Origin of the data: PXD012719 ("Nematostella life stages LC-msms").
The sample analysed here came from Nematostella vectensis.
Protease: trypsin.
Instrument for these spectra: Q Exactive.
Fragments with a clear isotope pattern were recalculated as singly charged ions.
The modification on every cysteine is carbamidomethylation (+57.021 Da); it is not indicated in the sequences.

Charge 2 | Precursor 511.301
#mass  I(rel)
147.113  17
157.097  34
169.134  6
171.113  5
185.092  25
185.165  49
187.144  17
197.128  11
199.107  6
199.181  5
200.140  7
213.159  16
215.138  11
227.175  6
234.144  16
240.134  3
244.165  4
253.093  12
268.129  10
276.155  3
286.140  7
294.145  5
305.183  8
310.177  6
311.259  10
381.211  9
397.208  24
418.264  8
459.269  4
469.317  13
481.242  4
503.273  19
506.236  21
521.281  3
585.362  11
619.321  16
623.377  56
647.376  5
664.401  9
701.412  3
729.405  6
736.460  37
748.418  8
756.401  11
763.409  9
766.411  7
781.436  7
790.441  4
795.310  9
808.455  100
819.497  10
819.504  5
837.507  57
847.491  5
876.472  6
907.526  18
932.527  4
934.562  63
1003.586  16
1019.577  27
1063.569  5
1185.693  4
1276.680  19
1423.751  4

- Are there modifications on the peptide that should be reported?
  Negative.

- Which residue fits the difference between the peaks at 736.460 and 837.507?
  Peak-to-peak difference 101.047; matches threonine (T), residue mass 101.048.

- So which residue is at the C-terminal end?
  That is lysine (K).

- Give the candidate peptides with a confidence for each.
  SPTLLLYSK (0.99)

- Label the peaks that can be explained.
  934.562 y8, 837.507 y7, 623.377 y5, 736.460 y6, 157.097 a2, 185.092 b2, 397.208 y3, 147.113 y1, 234.144 y2, 819.497 y7-H2O, 268.129 b3-H2O, 381.211 b4-H2O, 286.140 b3, 459.269 y8-NH3++

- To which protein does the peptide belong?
  Uncharacterized protein (NEMVEDRAFT_v1g158478, A7RGU8), residues 103 to 111.

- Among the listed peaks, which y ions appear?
  y1, y2, y3, y5, y6, y7 and y8.